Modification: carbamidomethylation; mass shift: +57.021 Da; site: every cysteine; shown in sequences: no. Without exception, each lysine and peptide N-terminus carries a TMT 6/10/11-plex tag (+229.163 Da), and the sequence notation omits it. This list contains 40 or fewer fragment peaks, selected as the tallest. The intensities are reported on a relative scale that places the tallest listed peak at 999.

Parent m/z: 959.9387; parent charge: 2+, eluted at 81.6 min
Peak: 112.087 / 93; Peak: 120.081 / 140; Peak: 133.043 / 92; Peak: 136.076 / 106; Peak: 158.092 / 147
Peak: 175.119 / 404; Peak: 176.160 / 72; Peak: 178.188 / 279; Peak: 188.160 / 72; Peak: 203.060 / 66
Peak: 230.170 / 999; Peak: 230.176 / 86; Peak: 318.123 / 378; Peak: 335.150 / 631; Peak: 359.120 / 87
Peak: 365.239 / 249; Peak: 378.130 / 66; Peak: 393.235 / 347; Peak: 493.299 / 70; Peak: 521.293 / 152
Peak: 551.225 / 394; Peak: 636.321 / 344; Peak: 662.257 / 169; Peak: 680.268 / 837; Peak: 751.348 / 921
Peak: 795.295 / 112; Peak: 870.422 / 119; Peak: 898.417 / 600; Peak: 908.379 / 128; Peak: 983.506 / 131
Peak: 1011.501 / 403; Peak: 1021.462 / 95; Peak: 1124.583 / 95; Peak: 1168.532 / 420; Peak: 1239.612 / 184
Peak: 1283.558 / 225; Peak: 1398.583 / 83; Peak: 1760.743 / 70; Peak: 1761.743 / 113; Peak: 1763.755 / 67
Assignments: 175.119 = y1 +R | 335.150 = y2 +C | 551.225 = y4 +SE | 680.268 = y5 +E | 795.295 = y6 +D | 908.379 = y7 +L | 1021.462 = y8 +L | 1168.532 = y9 +F | 1283.558 = y10 +D | 1398.583 = y11 +D | 393.235 = b1 +Y | 521.293 = b2 +Q | 636.321 = b3 +D | 751.348 = b4 +D | 898.417 = b5 +F | 1011.501 = b6 +L | 1124.583 = b7 +L | 1239.612 = b8 +D | 158.092 = y1-NH3 | 318.123 = y2-NH3 | 662.257 = y5-H2O | 365.239 = a1 | 493.299 = a2 | 870.422 = a5 | 983.506 = a6 | 359.120 = int(QDD) | 378.130 = int(DDF) | 112.087 = imm R-NH3 | 120.081 = imm F | 133.043 = imm C(cam) | 136.076 = imm Y | 230.170 = whole tag
Potential peptides:
- YQDDFLLDESECR (prob. 99%)
Molecular formula: C79[13C]4H124N19[15N]O30S
Calculated monoisotopic mass: 1917.8617 Da
Precursor error: +0.6 ppm
Share of listed intensity explained: 92%
Bond coverage: 11 of 12
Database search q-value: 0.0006
Species: Homo sapiens

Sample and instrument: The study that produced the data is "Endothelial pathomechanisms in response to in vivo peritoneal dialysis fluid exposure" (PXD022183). The sample is from Homo sapiens. Peptides were generated by digestion with trypsin. These are HCD spectra acquired on Q Exactive.